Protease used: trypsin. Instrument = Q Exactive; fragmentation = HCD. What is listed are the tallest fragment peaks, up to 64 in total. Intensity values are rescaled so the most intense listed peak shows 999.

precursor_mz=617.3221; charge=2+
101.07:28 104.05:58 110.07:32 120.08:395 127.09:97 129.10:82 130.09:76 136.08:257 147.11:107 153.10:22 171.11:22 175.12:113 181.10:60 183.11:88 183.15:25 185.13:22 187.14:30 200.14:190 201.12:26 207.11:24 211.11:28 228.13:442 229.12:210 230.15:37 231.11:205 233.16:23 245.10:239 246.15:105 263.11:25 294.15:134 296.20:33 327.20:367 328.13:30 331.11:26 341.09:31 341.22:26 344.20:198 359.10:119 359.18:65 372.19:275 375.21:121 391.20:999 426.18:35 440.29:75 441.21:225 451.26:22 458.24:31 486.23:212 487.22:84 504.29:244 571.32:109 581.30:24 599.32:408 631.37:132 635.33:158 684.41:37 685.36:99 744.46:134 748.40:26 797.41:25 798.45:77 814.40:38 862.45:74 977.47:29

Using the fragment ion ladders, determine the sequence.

The 2+ precursor at m/z 617.3221 corresponds to a neutral mass of 1232.630 Da.

Stepping through the y ions from the C-terminus, beginning from water plus a proton (19.018):
y1 147.11: +128.09 = K
y2 294.15: +147.04 = M(+15.99)
y3 391.20: +97.05 = P
y4 504.29: +113.09 = L/I
y5 635.33: +131.04 = M
y6 748.40: +113.07 = L/I
y7 862.45: +114.05 = N
Mass difference, last y ion to MH+: 371.19 = a gap, left open

With a proton (1.007) as the starting point, the b ladder from the N-terminus reads:
b? 372.19: +371.18 = a gap, left open
b? 486.23: +114.04 = N
b? 599.32: +113.09 = L/I

So far the sequence reads (371.18 Da)NLMLPM[+15.9949]K, with masses in place of the unread parts. Any L could be I.

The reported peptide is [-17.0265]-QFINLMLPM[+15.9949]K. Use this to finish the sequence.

371.18 Da is [-17.0265]-QFI, whose residues add up to 371.185.
Calculated mass 1232.630 Da; observed 1232.630 Da.

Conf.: 0.99
Fragment matches: Imm-Q at 101.07; Imm-M at 104.05; Imm-F at 120.08; y1-H2O at 129.10; y1-NH3 at 130.09; y1 at 147.11; int IN-CO at 200.14; int IN at 228.13; y2-CH4SO at 230.15; a2 at 231.11; int PM[+15.9949] at 245.10; y2 at 294.15; y3-CH4SO at 327.20; int INL at 341.22; a3 at 344.20; int NLM at 359.18; b3 at 372.19; y3 at 391.20; y4-CH4SO at 440.29; a4 at 458.24; b4 at 486.23; y4 at 504.29; a5 at 571.32; b5-H2O at 581.30; b5 at 599.32; y5 at 635.33; y6-CH4SO at 684.41; y6 at 748.40; y7 at 862.45